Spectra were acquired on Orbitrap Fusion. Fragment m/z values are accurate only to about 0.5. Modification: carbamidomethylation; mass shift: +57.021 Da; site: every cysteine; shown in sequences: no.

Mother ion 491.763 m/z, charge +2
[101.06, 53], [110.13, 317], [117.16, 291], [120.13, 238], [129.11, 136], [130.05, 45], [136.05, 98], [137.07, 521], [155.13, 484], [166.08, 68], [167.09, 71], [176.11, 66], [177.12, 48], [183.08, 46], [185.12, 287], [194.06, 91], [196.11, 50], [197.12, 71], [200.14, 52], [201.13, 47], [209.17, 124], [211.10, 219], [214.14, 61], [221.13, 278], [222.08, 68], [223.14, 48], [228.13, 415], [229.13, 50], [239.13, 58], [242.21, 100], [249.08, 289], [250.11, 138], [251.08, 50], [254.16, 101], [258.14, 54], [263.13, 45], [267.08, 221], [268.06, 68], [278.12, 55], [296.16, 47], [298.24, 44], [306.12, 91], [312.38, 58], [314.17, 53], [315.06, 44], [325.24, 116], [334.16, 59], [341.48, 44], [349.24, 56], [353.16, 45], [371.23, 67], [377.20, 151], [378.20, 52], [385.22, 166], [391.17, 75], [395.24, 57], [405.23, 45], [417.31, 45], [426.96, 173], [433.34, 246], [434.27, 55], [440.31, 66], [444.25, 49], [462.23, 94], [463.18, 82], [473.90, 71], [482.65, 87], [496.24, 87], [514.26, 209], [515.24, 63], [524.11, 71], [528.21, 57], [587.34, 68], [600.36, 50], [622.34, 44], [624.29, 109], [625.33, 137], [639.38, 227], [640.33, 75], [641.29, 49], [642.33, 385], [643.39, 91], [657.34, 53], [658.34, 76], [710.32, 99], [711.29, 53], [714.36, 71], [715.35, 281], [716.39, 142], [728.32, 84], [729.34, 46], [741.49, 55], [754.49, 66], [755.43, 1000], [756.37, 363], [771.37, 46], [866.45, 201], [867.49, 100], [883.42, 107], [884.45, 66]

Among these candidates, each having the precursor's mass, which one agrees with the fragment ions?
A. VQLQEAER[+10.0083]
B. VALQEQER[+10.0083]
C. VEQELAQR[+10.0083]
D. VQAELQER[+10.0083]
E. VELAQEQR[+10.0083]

It's A: VQLQEAER[+10.0083]. Looking at matched b and y ions, we get 10 for A, 3 for B, 7 for C, 7 for D and 6 for E.

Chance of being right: 0.99
Interpreted peaks:
y1+ +R[+10.0083]: 185.12
y2+ +E: 314.17
y3+ +A: 385.22
y4+ +E: 514.26
y5+ +Q: 642.33
y6+ +L: 755.43
y7+ +Q: 883.42
b2+ +VQ: 228.13
y1-H2O+: 167.09
y2-H2O+: 296.16
y4-H2O+: 496.24
y5-H2O+: 624.29
y5-NH3+: 625.33
y7-NH3+: 866.45
b2-NH3+: 211.10
a2+: 200.14
prec-H2O++: 482.65
y4+ isotope: 515.24
y5+ isotope: 643.39
y6+ isotope: 756.37
y7-NH3+ isotope: 867.49
y7+ isotope: 884.45